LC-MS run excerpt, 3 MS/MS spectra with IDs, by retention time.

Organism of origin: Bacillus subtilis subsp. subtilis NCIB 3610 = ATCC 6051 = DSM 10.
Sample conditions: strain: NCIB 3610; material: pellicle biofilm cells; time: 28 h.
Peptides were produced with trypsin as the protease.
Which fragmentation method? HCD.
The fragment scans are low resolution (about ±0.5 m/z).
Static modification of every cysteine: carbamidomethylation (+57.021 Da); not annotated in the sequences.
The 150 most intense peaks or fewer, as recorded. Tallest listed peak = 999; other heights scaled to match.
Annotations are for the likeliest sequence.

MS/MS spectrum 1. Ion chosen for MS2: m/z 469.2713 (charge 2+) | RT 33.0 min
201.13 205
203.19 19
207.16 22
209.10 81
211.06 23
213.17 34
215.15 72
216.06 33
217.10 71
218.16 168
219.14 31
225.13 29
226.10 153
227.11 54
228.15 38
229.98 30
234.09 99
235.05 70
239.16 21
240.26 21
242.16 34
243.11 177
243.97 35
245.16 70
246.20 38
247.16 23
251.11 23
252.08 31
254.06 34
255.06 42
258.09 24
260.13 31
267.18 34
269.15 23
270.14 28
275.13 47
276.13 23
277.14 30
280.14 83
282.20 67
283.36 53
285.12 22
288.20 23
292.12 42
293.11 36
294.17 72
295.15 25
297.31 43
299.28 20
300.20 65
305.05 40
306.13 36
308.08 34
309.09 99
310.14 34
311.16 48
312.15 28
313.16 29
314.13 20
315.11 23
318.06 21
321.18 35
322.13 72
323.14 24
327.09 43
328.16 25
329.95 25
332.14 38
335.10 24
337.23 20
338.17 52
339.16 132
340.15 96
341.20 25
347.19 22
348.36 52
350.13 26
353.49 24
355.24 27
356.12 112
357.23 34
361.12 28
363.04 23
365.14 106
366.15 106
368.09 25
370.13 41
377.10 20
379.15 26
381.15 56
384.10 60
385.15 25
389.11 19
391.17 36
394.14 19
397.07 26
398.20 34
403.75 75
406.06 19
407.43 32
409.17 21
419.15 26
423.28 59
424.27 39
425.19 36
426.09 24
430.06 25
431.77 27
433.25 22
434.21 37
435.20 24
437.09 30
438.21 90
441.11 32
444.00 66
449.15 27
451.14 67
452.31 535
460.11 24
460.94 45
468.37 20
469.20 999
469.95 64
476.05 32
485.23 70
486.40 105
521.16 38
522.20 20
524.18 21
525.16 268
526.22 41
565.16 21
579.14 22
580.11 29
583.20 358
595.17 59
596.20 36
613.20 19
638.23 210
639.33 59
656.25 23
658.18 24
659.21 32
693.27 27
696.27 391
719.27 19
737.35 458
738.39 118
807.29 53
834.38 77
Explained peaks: 234.09 [y2 +SK], 381.15 [y3 +F], 438.21 [y4 +G], 525.16 [y5 +S], 638.23 [y6 +I], 737.35 [y7 +V], 201.13 [b2 +TV], 300.20 [b3 +V], 217.10 [y2-17], 282.20 [b3-18], 526.22 [y5 isotope], 639.33 [y6 isotope], 738.39 [y7 isotope]
Peptide: TVVISGFSK
Chance of being right: 0.99

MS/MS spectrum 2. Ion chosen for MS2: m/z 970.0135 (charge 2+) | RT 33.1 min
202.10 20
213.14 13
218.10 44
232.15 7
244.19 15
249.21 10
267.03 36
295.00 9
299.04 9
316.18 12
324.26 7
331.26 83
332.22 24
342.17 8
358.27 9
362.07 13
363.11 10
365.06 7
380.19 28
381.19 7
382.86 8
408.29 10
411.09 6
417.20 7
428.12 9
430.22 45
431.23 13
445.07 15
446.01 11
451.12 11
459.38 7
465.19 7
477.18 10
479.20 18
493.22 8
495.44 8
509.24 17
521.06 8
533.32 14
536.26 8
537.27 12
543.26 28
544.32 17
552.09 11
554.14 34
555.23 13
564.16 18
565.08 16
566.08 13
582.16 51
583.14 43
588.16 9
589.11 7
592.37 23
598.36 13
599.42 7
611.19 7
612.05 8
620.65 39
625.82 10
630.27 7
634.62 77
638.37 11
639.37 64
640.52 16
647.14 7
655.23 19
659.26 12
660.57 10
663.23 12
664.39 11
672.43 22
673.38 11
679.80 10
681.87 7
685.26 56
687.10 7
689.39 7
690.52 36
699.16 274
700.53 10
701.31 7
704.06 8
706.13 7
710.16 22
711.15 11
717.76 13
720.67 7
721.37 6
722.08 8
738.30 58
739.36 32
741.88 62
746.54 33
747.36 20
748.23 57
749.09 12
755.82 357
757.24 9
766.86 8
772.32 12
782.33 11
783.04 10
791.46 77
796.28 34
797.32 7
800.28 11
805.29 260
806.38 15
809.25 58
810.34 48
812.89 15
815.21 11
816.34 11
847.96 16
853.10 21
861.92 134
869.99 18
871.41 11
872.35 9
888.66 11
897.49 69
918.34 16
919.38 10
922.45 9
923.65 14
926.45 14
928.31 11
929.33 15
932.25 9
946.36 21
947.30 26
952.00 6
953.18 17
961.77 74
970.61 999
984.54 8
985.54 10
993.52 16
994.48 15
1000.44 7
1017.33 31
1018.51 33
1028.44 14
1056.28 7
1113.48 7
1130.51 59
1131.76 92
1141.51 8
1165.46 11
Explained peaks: 218.10 [y2 +AK], 331.26 [y3 +L], 430.22 [y4 +V], 543.26 [y5 +L], 672.43 [y6 +E], 922.45 [y8 +IH], 993.52 [y9 +A], 202.10 [b2 +SN], 445.07 [b4 +NE], 582.16 [b5 +H], 639.37 [b6 +G], 738.30 [b7 +V], 809.25 [b8 +A], 946.36 [b9 +H], 1017.33 [b10 +A], 1130.51 [b11 +I], 699.16 [b13^2+ +HE], 755.82 [b14^2+ +L], 805.29 [b15^2+ +V], 861.92 [b16^2+ +L], 791.46 [y7-18], 299.04 [b3-17], 428.12 [b4-17], 564.16 [b5-18], 928.31 [b9-18], 929.33 [b9-17], 1113.48 [b11-17], 554.14 [a5], 431.23 [y4 isotope], 640.52 [b6 isotope], 673.38 [y6 isotope], 739.36 [b7 isotope]
Peptide: SNNEHGVAHAIHELVLAK
Chance of being right: 0.99

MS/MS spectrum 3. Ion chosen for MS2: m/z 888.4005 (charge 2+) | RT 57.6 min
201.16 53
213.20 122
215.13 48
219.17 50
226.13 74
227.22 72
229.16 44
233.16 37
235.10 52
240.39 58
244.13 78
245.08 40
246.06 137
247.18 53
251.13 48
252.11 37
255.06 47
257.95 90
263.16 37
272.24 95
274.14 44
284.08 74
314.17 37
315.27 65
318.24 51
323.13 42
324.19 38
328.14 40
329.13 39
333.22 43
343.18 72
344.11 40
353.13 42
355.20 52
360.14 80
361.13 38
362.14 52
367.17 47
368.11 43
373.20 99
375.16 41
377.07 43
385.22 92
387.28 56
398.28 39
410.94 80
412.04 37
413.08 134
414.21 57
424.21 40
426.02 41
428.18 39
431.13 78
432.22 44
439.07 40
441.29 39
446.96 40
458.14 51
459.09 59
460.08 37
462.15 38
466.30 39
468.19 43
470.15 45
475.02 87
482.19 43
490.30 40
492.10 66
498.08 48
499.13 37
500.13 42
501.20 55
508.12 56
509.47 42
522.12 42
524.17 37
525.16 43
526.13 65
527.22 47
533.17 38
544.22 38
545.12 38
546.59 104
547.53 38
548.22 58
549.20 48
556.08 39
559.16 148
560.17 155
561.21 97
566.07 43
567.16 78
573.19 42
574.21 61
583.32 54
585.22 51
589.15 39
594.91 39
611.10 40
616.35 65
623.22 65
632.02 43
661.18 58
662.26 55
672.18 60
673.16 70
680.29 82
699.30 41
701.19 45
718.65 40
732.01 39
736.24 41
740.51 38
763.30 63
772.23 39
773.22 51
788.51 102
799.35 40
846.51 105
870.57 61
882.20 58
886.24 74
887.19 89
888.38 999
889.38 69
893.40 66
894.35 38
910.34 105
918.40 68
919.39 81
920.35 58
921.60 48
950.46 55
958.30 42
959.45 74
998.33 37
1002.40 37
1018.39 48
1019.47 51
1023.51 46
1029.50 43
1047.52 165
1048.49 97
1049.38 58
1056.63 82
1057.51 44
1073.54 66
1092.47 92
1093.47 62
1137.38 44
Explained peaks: 274.14 [y2 +VR], 387.28 [y3 +I], 616.35 [y5 +ND], 763.30 [y6 +M[Oxidation]], 910.34 [y7 +F], 1023.51 [y8 +L], 1137.38 [y9 +N], 246.06 [b2 +MN], 377.07 [b3 +M], 492.10 [b4 +D], 229.16 [b2-17], 736.24 [b6-17]
Peptide: MNMDFNLFM[Oxidation]NDIVR
Chance of being right: 0.90